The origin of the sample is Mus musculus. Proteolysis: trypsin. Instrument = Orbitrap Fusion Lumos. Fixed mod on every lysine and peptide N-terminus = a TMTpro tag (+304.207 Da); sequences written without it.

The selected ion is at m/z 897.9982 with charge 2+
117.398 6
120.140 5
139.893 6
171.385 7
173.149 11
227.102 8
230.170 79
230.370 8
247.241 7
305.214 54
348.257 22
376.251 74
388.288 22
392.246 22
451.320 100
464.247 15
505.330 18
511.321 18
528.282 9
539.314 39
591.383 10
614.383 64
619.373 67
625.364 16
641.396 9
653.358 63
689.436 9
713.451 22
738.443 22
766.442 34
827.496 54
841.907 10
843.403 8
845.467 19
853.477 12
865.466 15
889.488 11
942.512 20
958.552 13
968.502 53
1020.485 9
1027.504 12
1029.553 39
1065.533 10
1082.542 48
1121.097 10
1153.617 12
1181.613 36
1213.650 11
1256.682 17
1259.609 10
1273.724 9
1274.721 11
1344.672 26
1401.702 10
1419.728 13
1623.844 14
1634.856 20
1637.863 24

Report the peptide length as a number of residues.
A total of 10 residues.

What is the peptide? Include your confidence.
1) AYNLSDNVYK	0.99

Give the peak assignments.
305.21 (cleaved tag) | 348.26 (a1) | 376.25 (b1) | 451.32 (y1) | 511.32 (a2) | 539.31 (b2) | 614.38 (y2) | 625.36 (a3) | 653.36 (b3) | 713.45 (y3) | 738.44 (a4) | 766.44 (b4) | 827.50 (y4) | 853.48 (b5) | 889.49 (p-NH3++) | 942.51 (y5) | 968.50 (b6) | 1029.55 (y6) | 1082.54 (b7) | 1153.62 (a8) | 1181.61 (b8) | 1256.68 (y8) | 1344.67 (b9)

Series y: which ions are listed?
y1, y2, y3, y4, y5, y6 and y8.